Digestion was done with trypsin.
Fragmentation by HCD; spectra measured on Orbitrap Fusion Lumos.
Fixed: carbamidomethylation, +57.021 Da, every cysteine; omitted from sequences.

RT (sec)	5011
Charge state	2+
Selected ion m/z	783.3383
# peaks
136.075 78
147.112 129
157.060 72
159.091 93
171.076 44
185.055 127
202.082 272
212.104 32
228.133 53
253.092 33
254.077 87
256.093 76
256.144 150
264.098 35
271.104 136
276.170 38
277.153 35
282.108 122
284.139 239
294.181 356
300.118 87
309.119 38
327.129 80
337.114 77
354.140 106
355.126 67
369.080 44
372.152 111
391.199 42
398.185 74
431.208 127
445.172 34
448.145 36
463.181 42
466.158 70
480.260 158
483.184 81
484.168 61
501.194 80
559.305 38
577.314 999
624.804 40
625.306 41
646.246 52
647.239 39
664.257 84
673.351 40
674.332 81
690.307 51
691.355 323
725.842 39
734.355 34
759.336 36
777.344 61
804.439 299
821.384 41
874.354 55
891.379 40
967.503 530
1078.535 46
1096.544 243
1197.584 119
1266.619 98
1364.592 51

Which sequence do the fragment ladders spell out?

Charge 2+ and m/z 783.3383 put the neutral mass of the precursor at 1564.662 Da.

y ladder (C-terminus first), start = water + proton (19.018):
y1 147.112: +128.094 = K
y2 294.181: +147.069 = F
y3 480.260: +186.079 = W
y4 577.314: +97.054 = P
y5 691.355: +114.041 = N
y6 804.439: +113.084 = L/I
y7 967.503: +163.064 = Y
y8 1096.544: +129.041 = E
y9 1197.584: +101.040 = T
y10 1364.592: +167.008 = S(+79.97)
Remainder from the last y ion to MH+: 201.08 = possibly N + S (order not shown)

From a start of one proton (1.007), the b ions read from the N-terminal end:
b2 202.082: +201.075 = possibly N + S (order not shown)
b3 369.080: +166.998 = S(+79.97)

Sequence with mass gaps: [gap 201.075]S[+79.9663]TEYLNPWFK. L = Leu or Ile.

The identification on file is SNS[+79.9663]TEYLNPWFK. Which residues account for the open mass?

201.075: SN, 201.075 by calculation
The whole peptide comes to 1564.660 Da, against 1564.662 measured.

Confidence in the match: confident, 99%
Matched peaks:
577.31  y4
967.50  y7
294.18  y2
691.36  y5
804.44  y6
202.08  b2
1096.54  y8
284.14  int(PW)
480.26  y3
256.14  int(PW-CO)
271.10  b3-H3PO4
147.11  y1
431.21  int(PWF)
185.06  b2-NH3
1197.58  y9
372.15  b4-H3PO4
1266.62  y10-H3PO4
159.09  immonium W
664.26  b6-H3PO4
674.33  y5-NH3
501.19  b5-H3PO4
136.08  immonium Y
398.19  int(NPW)
777.34  b7-H3PO4
228.13  int(LN)
1364.59  y10
1078.54  y8-H2O
369.08  b3
391.20  int(YLN)
891.38  b8-H3PO4
276.17  y2-H2O
559.31  y4-H2O
277.15  y2-NH3
734.36  parent-H3PO4++
212.10  int(NP)